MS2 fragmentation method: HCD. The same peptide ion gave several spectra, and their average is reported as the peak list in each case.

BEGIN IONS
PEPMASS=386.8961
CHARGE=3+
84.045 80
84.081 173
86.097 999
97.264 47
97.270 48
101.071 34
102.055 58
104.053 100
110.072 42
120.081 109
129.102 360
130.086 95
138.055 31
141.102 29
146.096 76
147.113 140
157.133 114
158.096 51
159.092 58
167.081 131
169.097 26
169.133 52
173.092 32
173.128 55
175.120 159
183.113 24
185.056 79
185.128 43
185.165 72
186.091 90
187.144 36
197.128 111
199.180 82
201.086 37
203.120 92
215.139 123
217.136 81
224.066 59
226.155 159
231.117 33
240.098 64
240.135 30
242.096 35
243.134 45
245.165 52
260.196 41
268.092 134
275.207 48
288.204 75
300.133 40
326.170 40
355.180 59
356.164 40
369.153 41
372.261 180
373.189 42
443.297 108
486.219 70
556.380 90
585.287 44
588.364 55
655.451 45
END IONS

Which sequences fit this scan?
QMIMVLAPKK (near certain)

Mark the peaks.
147.113 [y1 +K], 275.207 [y2 +K], 372.261 [y3 +P], 443.297 [y4 +A], 556.380 [y5 +L], 655.451 [y6 +V], 373.189 [b3 +QMI], 129.102 [y1-H2O], 130.086 [y1-NH3], 242.096 [b2-H2O], 355.180 [b3-H2O], 356.164 [b3-NH3], 486.219 [b4-H2O], 585.287 [b5-H2O], 101.071 [a1], 84.045 [immonium Q-NH3], 84.081 [immonium K-NH3], 86.097 [immonium L/I], 104.053 [immonium M]

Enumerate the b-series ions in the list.
b3.